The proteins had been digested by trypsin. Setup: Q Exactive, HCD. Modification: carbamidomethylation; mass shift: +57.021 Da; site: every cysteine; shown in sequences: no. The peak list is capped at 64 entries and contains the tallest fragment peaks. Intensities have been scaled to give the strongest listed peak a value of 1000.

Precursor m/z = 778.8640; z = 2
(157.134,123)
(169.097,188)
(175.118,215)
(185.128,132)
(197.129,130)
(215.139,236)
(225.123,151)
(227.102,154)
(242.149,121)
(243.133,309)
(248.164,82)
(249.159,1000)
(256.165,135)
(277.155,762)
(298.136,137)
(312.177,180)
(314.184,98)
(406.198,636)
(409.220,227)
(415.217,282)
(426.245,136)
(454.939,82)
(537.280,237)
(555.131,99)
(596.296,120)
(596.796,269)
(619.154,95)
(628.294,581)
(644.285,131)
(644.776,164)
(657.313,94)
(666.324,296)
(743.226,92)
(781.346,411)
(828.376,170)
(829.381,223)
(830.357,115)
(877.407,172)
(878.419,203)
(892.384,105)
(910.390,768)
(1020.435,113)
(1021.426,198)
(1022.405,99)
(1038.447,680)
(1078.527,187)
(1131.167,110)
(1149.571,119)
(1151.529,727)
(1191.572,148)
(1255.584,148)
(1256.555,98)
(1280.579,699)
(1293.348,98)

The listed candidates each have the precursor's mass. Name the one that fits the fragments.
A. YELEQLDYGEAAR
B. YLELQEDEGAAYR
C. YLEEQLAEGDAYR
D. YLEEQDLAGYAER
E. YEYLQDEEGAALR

Answer: B
Matches (b and y ions) = 5 for A, 12 for B, 7 for C, 6 for D and 1 for E.

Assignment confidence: 99%
Annotation: 175.118 (y1) | 409.220 (y3) | 537.280 (y5) | 666.324 (y6) | 781.346 (y7) | 910.390 (y8) | 1038.447 (y9) | 1151.529 (y10) | 1280.579 (y11) | 277.155 (b2) | 406.198 (b3) | 1020.435 (b8) | 892.384 (y8-H2O) | 1021.426 (y9-NH3) | 249.159 (a2) | 215.139 (int. LE-CO) | 225.123 (int. LE-H2O) | 242.149 (int. LQ) | 243.133 (int. LE)